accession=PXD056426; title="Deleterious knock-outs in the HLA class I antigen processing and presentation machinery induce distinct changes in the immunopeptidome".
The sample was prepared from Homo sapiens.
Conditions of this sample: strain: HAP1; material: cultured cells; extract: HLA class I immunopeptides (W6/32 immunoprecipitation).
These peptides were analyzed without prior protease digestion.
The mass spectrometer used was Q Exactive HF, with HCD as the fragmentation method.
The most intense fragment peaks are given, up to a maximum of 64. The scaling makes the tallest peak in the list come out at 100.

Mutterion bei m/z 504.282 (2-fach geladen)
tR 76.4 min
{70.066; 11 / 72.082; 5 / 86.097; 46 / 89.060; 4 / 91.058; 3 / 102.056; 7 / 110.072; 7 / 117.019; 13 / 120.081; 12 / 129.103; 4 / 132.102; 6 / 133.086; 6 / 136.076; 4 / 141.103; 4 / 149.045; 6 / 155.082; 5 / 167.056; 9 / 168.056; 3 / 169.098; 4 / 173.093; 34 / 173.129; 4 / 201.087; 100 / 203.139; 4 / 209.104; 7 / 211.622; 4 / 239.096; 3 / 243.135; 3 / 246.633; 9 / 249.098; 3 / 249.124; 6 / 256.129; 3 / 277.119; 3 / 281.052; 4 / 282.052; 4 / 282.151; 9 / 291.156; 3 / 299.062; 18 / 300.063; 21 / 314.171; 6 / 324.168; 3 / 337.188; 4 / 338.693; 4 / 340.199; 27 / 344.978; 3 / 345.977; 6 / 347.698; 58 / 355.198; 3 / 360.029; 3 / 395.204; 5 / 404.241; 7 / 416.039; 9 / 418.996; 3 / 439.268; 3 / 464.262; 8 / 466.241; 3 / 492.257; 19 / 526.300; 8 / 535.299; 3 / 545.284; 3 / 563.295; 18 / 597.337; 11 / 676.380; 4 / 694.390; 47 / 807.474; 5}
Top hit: AELPASVHAL (prob. 99%)
Calculated mass: 1006.5447 Da
Backbone bonds with an ion: 8 of 9
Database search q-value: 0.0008
Taxon: Homo sapiens
Measured neutral mass: 1006.549 Da
Order not shown by the fragments: A1-E2
What each peak is: 70.066 = imm(P), 72.082 = imm(V), 86.097 = imm(L/I), 102.056 = imm(E), 110.072 = imm(H), 132.102 = y_1, 141.103 = int PA-CO, 169.098 = int PA, 173.093 = a_2, 201.087 = b_2, 203.139 = y_2, 209.104 = int HA, 243.135 = int EL, 256.129 = int PAS, 314.171 = b_3, 324.168 = int SVH, 338.693 = y_7-H2O^2+, 340.199 = y_3, 347.698 = y_7^2+, 355.198 = int PASV, 395.204 = int ASVH, 404.241 = y_8^2+, 439.268 = y_4, 492.257 = int PASVH, 526.300 = y_5, 563.295 = int PASVHA, 597.337 = y_6, 676.380 = y_7-H2O, 694.390 = y_7, 807.474 = y_8